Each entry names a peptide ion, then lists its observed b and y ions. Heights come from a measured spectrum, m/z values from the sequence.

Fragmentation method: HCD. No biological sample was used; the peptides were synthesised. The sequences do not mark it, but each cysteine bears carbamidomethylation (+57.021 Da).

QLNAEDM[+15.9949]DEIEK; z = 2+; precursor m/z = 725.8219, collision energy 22
147.113;35 y1
242.150;86 b2
276.155;51 y2
356.193;20 b3
389.239;27 y3
427.230;18 b4
512.711;2 y8^2+
518.282;14 y4
548.229;17 y9^2+
556.273;13 b5
605.251;50 y10^2+
633.309;19 y5
661.793;11 y11^2+
671.299;6 b6
780.344;26 y6
818.335;2 b7
895.371;100 y7
933.362;2 b8
1024.414;80 y8
1062.404;3 b9
1095.451;47 y9
1175.489;5 b10
1209.494;87 y10
1304.531;4 b11
1322.578;4 y11

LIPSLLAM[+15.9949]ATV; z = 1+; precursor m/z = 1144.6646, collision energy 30
219.134;4 y2
227.175;13 b2
411.260;100 b4
437.206;11 y4
508.244;13 y5
524.344;55 b5
621.328;7 y6
637.428;22 b6
708.465;22 b7
734.412;4 y7
855.501;14 b8
918.496;75 y9
926.538;11 b9

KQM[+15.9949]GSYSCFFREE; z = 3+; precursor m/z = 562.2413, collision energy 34
148.060;100 y1
257.161;3 b2
274.628;4 b5^2+
277.103;3 y2
290.640;2 y4^2+
356.160;1 b6^2+
364.174;7 y5^2+
399.676;7 b7^2+
404.196;3 b3
433.204;28 y3
444.189;6 y6^2+
461.218;3 b4
548.250;22 b5
580.273;84 y4
711.313;17 b6
727.341;71 y5
798.345;6 b7
887.372;21 y6
958.376;4 b8
974.404;11 y7

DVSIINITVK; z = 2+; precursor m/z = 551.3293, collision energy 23
147.113;3 y1
215.103;43 b2
246.181;2 y2
302.135;17 b3
347.229;5 y3
400.766;2 y7^2+
415.219;6 b4
444.282;12 y8^2+
460.313;3 y4
493.816;1 y9^2+
528.303;3 b5
574.356;17 y5
687.440;56 y6
755.430;1 b7
800.524;18 y7
887.556;100 y8

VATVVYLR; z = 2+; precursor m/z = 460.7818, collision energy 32
171.113;35 b2
175.119;36 y1
272.160;12 b3
275.671;1 y4^2+
288.203;6 y2
371.229;3 b4
451.266;36 y3
550.335;100 y4
649.403;42 y5
750.451;83 y6
821.488;38 y7

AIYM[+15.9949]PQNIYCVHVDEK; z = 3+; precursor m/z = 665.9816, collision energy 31
147.113;9 y1
185.128;18 b2
276.155;19 y2
314.158;1 y5^2+
348.192;23 b3
391.182;11 y3
490.251;7 y4
495.227;9 b4
525.240;4 y8^2+
627.310;15 y5
638.803;1 y10^2+
702.832;4 y11^2+
720.339;1 b6
726.378;7 y6
751.359;100 y12^2+
824.877;9 y13^2+
834.381;4 b7
886.409;15 y7
906.408;5 y14^2+
1049.472;27 y8
1162.556;5 y9
1276.599;16 y10
1501.710;7 y12

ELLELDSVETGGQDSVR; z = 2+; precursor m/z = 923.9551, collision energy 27
175.119;7 y1
243.134;63 b2
274.187;3 y2
356.218;27 b3
361.219;11 y3
476.246;9 y4
485.261;33 b4
598.345;10 b5
604.305;4 y5
661.326;14 y6
681.828;2 y13^2+
713.372;8 b6
718.348;44 y7
746.350;2 y14^2+
800.404;6 b7
802.892;4 y15^2+
819.396;51 y8
899.472;5 b8
948.438;100 y9
1028.515;4 b9
1047.506;28 y10
1129.562;2 b10
1134.539;48 y11
1249.566;76 y12
1362.650;43 y13
1491.692;24 y14
1604.776;5 y15

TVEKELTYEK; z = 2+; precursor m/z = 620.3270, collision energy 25
147.113;30 y1
201.123;65 b2
276.155;16 y2
330.166;15 b3
439.219;15 y3
455.748;9 y7^2+
458.261;4 b4
520.269;76 y8^2+
540.266;20 y4
547.274;1 b9^2+
569.803;27 y9^2+
587.304;10 b5
653.350;20 y5
700.388;10 b6
782.393;39 y6
801.435;8 b7
910.488;39 y7
964.499;8 b8
1039.531;100 y8
1093.541;14 b9

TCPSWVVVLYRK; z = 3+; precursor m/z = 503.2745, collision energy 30
147.113;10 y1
262.086;33 b2
303.214;2 y2
339.719;3 y5^2+
466.277;15 y3
531.827;10 y8^2+
575.343;15 y9^2+
579.361;31 y4
623.869;100 y10^2+
632.250;5 b5
678.430;49 y5
703.884;5 y11^2+
731.318;8 b6
777.498;52 y6
830.387;2 b7
876.567;25 y7
1062.646;14 y8
1149.678;10 y9